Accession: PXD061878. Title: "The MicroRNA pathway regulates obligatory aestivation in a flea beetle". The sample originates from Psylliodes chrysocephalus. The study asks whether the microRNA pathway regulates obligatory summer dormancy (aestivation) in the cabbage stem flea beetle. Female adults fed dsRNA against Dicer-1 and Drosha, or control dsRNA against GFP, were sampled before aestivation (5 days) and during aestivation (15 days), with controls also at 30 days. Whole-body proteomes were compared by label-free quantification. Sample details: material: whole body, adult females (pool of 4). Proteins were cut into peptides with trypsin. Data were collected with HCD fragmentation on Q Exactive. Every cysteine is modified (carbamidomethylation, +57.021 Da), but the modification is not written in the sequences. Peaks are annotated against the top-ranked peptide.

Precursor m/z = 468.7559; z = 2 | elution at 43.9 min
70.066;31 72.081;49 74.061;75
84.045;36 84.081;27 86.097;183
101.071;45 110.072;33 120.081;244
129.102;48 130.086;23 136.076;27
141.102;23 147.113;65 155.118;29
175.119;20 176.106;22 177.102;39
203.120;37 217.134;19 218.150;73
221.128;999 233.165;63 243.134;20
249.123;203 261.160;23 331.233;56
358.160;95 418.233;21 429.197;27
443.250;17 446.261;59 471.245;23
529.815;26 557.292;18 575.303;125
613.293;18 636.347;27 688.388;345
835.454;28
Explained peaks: 74.061 [a1], 84.045 [immonium E-H2O], 84.081 [immonium K-NH3], 86.097 [immonium L/I], 120.081 [immonium F], 129.102 [y1-H2O], 130.086 [y1-NH3], 147.113 [y1], 218.150 [y2], 221.128 [a2], 233.165 [FL-CO internal], 243.134 [LE internal], 249.123 [b2], 261.160 [FL internal], 331.233 [y3], 358.160 [LED internal], 418.233 [y7²⁺], 429.197 [EDLA internal], 446.261 [y4], 471.245 [LEDL internal], 557.292 [y5-H2O], 575.303 [y5], 688.388 [y6], 835.454 [y7]
Putative peptide: TFLEDLAK (0.99)
Modifications: none
Calculated monoisotopic mass: 935.4964 Da
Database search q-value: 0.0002
Measured neutral mass: 935.497 Da